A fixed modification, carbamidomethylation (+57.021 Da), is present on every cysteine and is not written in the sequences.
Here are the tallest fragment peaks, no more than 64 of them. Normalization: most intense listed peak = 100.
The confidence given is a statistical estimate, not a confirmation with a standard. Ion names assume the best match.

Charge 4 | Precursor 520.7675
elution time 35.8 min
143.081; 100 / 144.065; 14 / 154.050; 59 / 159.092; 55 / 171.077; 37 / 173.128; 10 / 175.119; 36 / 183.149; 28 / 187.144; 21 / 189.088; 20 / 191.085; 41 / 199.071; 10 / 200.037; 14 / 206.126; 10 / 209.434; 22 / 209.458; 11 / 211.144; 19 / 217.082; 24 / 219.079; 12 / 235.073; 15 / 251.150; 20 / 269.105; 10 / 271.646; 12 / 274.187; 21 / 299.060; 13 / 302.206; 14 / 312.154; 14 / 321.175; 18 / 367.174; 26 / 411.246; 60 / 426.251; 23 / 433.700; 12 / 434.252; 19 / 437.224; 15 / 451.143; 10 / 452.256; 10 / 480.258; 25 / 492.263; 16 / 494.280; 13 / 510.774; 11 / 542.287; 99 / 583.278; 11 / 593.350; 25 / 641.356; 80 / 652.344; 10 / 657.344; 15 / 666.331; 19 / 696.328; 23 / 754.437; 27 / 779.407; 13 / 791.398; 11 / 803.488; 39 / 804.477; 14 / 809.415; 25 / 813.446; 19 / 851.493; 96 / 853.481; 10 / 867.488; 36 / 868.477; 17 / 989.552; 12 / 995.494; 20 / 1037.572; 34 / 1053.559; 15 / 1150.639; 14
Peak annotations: 159.092 -> W immonium, 171.077 -> b2-CH4SO, 175.119 -> y1, 206.126 -> y3++, 235.073 -> b2, 271.646 -> y4++, 274.187 -> y2, 321.175 -> y5++, 367.174 -> int(TQH), 411.246 -> y3, 426.251 -> y7++, 451.143 -> b4, 480.258 -> int(ITQH), 510.774 -> y8-NH3++, 542.287 -> y4, 641.356 -> y5, 754.437 -> y6, 851.493 -> y7, 1037.572 -> y8, 1150.639 -> y9
First choice: SM[Oxidation]DTITQHLWPLVMHVR (99%)
PTMs: oxidation on M2
Chemical formula: C92H146N26O25S2
Calculated mass: 2079.0394 Da
Mass error: +0.7 ppm
Cleavages seen: 11 of 16
Protein match: Apolipoprotein E (APOE, A0A384BKM2)
Residues whose order the peaks leave open: S1-M2, D3-T4, I5-H8

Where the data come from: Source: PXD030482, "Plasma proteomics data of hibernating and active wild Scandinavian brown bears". This sample is of Ursus arctos arctos origin. The sample: material: blood plasma (EDTA); extract: 50K MWCO filter permeate. Peptides were generated by digestion with trypsin. Measured on Q Exactive HF (HCD).